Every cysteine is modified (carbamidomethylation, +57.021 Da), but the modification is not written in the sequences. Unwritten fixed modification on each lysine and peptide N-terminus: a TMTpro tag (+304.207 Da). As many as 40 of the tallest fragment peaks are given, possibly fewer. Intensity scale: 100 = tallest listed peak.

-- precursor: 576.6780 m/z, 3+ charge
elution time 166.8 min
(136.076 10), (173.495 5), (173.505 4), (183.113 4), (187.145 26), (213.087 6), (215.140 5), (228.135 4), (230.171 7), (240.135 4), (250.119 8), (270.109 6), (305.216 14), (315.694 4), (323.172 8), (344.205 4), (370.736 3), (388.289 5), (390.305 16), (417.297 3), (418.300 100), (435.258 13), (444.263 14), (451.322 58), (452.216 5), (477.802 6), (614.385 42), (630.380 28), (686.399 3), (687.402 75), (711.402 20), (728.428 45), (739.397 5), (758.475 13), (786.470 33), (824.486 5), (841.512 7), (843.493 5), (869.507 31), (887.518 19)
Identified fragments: b1 = 418.300, b4 = 687.402, y1 = 451.322, y3 = 728.428, y2 = 614.385, b5 = 786.470, b6-H2O = 869.507, b3 = 630.380, int. TI-CO = 187.145, y3-NH3 = 711.402, b6 = 887.518, a1 = 390.305, intact tag = 305.216, a5 = 758.475, immonium Y = 136.076, y4 = 841.512, int. PD = 213.087, int. PDG = 270.109, int. TI = 215.140, y4-NH3 = 824.486, int. IN = 228.135
Putative peptide: LPDGVTINYK
P(correct): 99%
Modifications: only the fixed ones; Theoretical neutral mass: 1727.0115 Da; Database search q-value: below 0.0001; From protein: Integrin beta-1 (Itgb1, P09055); Protein positions: 389-398; Species: Mus musculus; Observed mass: 1727.012 Da; Stretches of unproven order: P2-D3

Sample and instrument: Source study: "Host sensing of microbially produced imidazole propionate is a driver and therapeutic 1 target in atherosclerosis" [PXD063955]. The sample was obtained from Mus musculus. Proteins were cut into peptides with trypsin. Instrument: Orbitrap Fusion (fragmentation by HCD).